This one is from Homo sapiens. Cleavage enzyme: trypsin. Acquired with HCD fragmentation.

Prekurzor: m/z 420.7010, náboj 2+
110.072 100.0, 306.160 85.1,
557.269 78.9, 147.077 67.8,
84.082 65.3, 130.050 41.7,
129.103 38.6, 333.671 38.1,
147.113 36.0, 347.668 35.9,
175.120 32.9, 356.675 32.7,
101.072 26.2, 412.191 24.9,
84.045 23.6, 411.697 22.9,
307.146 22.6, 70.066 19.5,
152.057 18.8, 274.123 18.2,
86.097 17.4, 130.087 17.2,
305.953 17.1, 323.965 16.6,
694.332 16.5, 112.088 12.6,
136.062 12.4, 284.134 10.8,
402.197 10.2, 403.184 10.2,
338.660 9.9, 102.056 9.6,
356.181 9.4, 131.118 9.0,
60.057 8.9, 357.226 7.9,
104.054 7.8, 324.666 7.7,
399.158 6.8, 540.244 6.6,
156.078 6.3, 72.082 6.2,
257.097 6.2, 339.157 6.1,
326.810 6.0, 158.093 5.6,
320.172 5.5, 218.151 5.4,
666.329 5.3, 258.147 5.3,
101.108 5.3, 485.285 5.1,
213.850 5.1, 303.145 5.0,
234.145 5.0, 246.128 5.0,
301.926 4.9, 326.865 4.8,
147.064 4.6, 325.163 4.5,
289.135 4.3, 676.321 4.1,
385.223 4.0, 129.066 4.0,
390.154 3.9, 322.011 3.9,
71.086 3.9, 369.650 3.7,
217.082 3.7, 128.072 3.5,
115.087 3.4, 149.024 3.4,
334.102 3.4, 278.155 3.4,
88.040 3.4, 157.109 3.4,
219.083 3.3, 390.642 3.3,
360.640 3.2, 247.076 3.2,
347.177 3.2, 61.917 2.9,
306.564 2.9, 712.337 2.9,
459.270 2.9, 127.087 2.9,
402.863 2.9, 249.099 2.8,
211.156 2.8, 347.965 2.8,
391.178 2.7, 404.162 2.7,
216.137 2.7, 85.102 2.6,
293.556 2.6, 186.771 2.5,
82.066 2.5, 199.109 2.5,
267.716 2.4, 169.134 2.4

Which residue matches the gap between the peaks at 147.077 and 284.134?
A difference of 137.057 is observed; it matches histidine (H), residue mass 137.059.

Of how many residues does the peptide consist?
Peptide length = 7 residues.

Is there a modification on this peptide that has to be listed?
Modifications to report: none.

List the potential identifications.
RVEGDHQ 0.85 or another sequence or form 0.15

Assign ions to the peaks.
- 110.07: Imm-H
- 557.27: b5
- 147.08: y1
- 130.05: y1-NH3
- 347.67: b6(2+)
- 101.07: Imm-Q
- 412.19: p-NH3(2+)
- 84.05: Imm-E-H2O
- 411.70: p-H2O(2+)
- 694.33: b6
- 112.09: Imm-R-NH3
- 284.13: y2
- 338.66: b6-H2O(2+)
- 102.06: Imm-E
- 357.23: a3
- 399.16: y3
- 540.24: b5-NH3
- 72.08: Imm-V
- 339.16: b6-NH3(2+)
- 666.33: a6
- 676.32: b6-H2O
- 385.22: b3
- 129.07: y1-H2O
- 88.04: Imm-D